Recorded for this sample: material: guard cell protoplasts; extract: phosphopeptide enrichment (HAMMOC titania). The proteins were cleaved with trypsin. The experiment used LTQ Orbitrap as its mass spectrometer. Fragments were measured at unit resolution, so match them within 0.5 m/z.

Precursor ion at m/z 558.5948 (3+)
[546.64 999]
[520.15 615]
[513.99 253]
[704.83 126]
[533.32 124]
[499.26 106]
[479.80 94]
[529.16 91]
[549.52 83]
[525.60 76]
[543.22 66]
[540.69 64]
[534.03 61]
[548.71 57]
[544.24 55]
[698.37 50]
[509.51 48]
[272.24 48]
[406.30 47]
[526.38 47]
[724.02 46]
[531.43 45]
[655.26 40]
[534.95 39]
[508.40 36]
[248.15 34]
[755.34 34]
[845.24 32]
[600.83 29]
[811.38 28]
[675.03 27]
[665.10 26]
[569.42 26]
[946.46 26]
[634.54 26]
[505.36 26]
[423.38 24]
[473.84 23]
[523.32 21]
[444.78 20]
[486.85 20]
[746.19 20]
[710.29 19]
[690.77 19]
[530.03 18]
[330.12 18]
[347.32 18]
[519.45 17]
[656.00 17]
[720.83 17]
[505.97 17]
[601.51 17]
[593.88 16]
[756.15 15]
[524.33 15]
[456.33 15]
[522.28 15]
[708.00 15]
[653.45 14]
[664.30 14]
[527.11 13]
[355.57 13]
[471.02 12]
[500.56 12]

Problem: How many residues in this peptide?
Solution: It contains 14 residues.

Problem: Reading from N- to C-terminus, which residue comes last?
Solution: K (lysine).

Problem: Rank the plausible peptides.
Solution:
  ESEKIEM(+15.99)TS(+79.97)PVVTK (near certain, 98%)

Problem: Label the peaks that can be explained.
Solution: b_12-H2O++ (704.83) | y_8++ (479.80) | y_5 (543.22) | b_6-H2O (698.37) | y_7++ (406.30) | y_13-H3PO4++ (724.02) | y_2 (248.15) | y_10++ (600.83) | y_7 (811.38) | b_8-H2O (946.46)

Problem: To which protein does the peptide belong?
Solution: SOUL heme-binding family protein (SOUL-1, F4IRX7), residues 128 to 141; it is shared, with other genes numbering 3.

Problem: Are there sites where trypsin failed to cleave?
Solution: 1, on the C-terminal side of K4.

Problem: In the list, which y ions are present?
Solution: y2, y5, y7, y8 and y10.